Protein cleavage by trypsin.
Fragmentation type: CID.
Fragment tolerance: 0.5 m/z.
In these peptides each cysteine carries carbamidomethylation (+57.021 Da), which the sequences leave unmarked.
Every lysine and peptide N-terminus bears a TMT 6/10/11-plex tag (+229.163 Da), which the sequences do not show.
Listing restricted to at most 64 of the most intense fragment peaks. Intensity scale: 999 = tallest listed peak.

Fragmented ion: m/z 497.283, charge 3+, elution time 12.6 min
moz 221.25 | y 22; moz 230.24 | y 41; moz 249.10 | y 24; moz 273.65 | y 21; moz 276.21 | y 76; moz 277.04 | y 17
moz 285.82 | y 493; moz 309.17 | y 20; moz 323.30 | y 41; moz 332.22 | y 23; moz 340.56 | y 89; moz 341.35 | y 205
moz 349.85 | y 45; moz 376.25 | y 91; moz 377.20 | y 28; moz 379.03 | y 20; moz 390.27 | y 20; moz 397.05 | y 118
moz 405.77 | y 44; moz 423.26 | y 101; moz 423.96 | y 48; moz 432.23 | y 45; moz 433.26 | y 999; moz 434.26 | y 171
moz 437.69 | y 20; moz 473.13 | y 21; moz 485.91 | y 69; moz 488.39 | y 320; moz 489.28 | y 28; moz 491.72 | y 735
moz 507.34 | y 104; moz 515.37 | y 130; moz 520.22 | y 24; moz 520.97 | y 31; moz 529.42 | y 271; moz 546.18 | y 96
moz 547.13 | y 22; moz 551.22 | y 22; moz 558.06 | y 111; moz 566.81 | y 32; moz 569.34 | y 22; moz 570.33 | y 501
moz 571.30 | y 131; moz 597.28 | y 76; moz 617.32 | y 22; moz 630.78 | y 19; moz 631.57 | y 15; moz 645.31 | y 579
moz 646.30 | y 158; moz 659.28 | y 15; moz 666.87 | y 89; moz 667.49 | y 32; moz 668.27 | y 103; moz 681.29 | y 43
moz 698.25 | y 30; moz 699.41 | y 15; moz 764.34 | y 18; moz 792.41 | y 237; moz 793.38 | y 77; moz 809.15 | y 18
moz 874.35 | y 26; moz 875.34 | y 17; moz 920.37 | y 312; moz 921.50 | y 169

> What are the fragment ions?
376.25 → y(1) +K
433.26 → y(2) +G
570.33 → y(3) +H
285.82 → y(3)²⁺
349.85 → y(4)²⁺ +Q
423.26 → y(5)²⁺ +F
546.18 → b(3) +CVG
645.31 → b(4) +V
323.30 → b(4)²⁺
792.41 → b(5) +F
397.05 → b(5)²⁺
920.37 → b(6) +Q
529.42 → b(7)²⁺ +H
558.06 → b(8)²⁺ +G
377.20 → y(1)+i
434.26 → y(2)+i
547.13 → b(3)+i
571.30 → y(3)+i
646.30 → b(4)+i
793.38 → b(5)+i
921.50 → b(6)+i

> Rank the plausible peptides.
CVGVFQHGK, very high, 99%

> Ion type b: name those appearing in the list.
b3, b4, b5, b6, b7 and b8.

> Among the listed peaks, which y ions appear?
y1, y2, y3, y4 and y5.

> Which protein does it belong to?
Heat shock-related 70 kDa protein 2 (HSPA2, P54652), residues 18 to 26; number of other genes with the same peptide: 3.